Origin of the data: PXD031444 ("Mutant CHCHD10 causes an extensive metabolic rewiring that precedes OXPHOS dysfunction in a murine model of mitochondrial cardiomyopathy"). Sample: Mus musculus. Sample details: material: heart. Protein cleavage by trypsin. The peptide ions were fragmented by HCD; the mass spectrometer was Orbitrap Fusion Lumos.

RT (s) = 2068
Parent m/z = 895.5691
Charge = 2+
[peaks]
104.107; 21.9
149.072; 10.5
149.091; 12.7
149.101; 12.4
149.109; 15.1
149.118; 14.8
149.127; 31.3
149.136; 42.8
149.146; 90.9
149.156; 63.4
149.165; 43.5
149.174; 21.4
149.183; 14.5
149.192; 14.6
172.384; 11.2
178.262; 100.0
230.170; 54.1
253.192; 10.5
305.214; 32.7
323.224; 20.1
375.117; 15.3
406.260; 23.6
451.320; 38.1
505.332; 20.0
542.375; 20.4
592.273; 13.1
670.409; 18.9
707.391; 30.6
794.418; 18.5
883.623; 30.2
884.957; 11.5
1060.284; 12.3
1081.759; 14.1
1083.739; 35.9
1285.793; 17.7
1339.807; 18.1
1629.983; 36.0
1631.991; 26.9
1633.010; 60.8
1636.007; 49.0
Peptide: (+304.21)-TVSDSIK(+304.21)K(+304.21)
P(correct): 99%
Runners-up: nothing close
Mods: a TMTpro tag on the N-terminus, a TMTpro tag on K7 and a TMTpro tag on K8 | Theoretical neutral mass: 1789.1131 Da | Precursor mass error: +5.9 ppm | Explained intensity: 27% | Bonds covered: 6 of 7 | Observed mass: 1789.124 Da | Stretches of unproven order: S3-D4
Assigned peaks: 305.21 is cleaved tag | 406.26 is b1 | 451.32 is y1 | 505.33 is b2 | 542.38 is y4 2+ | 670.41 is b7 2+ | 707.39 is b4 | 794.42 is b5 | 883.62 is y2 | 1083.74 is y4 | 1285.79 is y6 | 1339.81 is b7